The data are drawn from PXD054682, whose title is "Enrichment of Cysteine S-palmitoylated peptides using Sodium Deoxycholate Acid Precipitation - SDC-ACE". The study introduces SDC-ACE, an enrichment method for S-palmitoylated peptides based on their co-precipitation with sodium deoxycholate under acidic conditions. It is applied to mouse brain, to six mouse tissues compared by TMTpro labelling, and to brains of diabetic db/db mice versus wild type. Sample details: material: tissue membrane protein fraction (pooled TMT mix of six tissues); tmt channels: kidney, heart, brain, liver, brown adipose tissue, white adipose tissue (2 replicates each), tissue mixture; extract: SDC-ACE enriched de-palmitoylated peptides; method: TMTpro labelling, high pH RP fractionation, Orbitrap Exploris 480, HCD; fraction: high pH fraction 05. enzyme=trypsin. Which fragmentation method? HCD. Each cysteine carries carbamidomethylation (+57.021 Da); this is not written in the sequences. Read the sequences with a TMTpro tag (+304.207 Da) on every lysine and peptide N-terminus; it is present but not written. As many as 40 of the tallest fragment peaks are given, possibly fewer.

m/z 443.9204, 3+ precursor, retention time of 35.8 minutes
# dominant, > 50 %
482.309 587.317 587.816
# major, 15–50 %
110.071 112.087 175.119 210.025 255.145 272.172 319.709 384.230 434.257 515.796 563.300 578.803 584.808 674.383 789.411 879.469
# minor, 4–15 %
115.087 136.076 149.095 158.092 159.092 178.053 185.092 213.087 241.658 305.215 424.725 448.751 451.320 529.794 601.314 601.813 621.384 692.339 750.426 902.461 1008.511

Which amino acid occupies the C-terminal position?
R = arginine.

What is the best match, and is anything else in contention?
EEERPLPR, 0.99

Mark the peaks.
112.09 -> imm. R-NH3, 158.09 -> y1-NH3, 175.12 -> y1, 241.66 -> y4 2+, 255.15 -> y2-NH3, 272.17 -> y2, 305.22 -> whole tag, 319.71 -> y5 2+, 384.23 -> y6 2+, 424.73 -> b4 2+, 434.26 -> b1, 448.75 -> y7 2+, 482.31 -> y4, 529.79 -> b6 2+, 563.30 -> b2, 621.38 -> y5-NH3, 692.34 -> b3, 750.43 -> y6-NH3, 879.47 -> y7-NH3

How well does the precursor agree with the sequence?
The mass error is +1.6 ppm, as the calculated m/z is 443.9197.